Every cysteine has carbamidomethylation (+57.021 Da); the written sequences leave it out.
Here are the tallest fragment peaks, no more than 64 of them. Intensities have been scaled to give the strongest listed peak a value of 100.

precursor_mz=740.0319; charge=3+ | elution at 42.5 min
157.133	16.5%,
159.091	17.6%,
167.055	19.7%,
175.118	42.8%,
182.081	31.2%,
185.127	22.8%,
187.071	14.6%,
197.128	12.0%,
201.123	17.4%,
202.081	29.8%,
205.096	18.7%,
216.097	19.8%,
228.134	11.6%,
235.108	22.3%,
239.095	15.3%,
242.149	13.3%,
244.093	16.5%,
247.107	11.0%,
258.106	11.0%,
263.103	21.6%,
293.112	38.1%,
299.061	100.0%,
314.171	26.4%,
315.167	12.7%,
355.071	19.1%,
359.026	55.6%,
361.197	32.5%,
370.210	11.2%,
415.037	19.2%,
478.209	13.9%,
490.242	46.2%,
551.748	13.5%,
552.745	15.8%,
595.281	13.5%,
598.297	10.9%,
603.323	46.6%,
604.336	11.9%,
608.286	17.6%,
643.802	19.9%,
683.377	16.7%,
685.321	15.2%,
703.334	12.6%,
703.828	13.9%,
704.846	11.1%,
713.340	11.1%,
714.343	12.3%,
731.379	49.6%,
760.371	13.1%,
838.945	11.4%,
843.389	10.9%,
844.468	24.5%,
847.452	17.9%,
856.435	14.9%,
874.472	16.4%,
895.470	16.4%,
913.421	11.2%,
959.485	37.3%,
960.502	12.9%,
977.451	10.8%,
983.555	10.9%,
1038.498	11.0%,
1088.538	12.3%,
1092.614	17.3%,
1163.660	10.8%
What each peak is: 175.118 y_1 +R | 361.197 y_2 +W | 490.242 y_3 +E | 603.323 y_4 +I | 731.379 y_5 +Q | 844.468 y_6 +L | 959.485 y_7 +N[Deamidated] | 1088.538 y_8 +E | 185.127 b_2 +LA | 314.171 b_3 +E | 683.377 b_6 +LQQ | 714.343 y_5-NH3 | 157.133 a_2 | 370.210 LQQ internal | 159.091 W immonium
Hits: {"LAELQQFADNEN[Deamidated]LQIEWR": "almost certain, 99%"}
Modifications: deamidation on N12; Elemental formula: C98H148N26O33; Mass error: +1.6 ppm; Cleavages seen: 11 of 17; Precursor neutral mass: 2217.074 Da

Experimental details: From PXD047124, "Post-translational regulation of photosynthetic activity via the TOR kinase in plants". Organism: Nicotiana benthamiana. Sample conditions: material: leaf; treatment: biotin labelling; time: 30 min; extract: streptavidin enrichment of biotinylated proteins. The protease used was trypsin. MS instrument: Q Exactive | fragmentation: HCD.